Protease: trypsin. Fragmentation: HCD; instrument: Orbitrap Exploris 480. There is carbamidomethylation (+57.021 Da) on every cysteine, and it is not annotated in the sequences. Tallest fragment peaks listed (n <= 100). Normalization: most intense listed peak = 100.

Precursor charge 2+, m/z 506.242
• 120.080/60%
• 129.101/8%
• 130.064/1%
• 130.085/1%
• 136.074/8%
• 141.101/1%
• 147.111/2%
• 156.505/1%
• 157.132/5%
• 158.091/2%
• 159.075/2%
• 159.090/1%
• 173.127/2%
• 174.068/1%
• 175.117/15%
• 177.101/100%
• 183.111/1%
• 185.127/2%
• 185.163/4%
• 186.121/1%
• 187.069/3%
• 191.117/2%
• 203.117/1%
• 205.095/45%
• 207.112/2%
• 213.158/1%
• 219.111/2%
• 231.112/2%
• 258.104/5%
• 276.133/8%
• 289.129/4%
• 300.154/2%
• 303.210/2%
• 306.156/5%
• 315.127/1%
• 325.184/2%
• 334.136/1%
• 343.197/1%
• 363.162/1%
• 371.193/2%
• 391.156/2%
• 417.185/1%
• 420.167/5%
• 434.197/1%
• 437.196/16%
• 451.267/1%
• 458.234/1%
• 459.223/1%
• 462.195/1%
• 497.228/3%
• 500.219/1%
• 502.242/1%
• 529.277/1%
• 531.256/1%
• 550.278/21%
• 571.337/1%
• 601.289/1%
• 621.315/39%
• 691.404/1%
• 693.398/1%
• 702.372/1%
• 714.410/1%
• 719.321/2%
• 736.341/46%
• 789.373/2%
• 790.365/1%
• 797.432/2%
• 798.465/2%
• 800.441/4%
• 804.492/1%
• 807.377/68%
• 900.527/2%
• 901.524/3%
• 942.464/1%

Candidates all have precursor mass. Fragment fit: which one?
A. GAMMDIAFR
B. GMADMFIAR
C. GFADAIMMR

C = GFADAIMMR.

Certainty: 99%
Explained peaks: 120.080 = imm. F; 157.132 = AI-CO internal; 158.091 = y1-NH3+; 159.075 = AD-CO internal; 175.117 = y1+; 177.101 = a2+; 185.127 = AI internal; 187.069 = AD internal; 191.117 = FA-CO internal; 205.095 = b2+; 219.111 = FA internal; 258.104 = ADA internal; 276.133 = b3+; 289.129 = y2-NH3+; 300.154 = DAI internal; 306.156 = y2+; 334.136 = FAD internal; 363.162 = a4+; 391.156 = b4+; 420.167 = y3-NH3+; 434.197 = a5+; 437.196 = y3+; 462.195 = b5+; 497.228 = prec-H2O++; 550.278 = y4+; 621.315 = y5+; 719.321 = y6-NH3+; 736.341 = y6+; 789.373 = y7-H2O+; 807.377 = y7+